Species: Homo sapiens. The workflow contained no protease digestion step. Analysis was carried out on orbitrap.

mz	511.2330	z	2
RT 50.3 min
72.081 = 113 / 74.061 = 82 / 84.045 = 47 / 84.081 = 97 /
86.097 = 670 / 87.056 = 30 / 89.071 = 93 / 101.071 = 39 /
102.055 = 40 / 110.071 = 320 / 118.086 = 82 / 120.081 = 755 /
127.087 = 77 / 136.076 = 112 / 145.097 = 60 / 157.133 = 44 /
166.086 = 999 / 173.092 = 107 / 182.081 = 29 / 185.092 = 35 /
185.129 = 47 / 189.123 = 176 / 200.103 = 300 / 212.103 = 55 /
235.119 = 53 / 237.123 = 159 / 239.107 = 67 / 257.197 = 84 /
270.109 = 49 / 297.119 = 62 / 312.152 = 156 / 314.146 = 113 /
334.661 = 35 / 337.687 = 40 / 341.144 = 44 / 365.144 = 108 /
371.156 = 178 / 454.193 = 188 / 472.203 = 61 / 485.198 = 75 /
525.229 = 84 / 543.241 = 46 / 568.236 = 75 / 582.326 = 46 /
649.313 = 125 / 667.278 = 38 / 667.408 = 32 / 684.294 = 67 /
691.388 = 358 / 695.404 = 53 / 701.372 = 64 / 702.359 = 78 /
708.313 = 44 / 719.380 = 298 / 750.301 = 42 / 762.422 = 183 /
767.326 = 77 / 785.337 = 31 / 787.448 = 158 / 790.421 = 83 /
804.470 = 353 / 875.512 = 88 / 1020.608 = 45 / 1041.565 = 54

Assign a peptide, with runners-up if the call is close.
AQNPSGETAF
Probability: 99%

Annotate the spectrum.
imm T 74.061 | imm E-H2O 84.045 | imm N 87.056 | imm Q 101.071 | imm E 102.055 | imm F 120.081 | y1 166.086 | b2 200.103 | y2 237.123 | b3-NH3 297.119 | b3 314.146 | int. PSGE 371.156 | int. PSGET 472.203 | int. PSGETA 543.241 | b7 684.294 | y7 708.313 | b8-H2O 767.326 | b8 785.337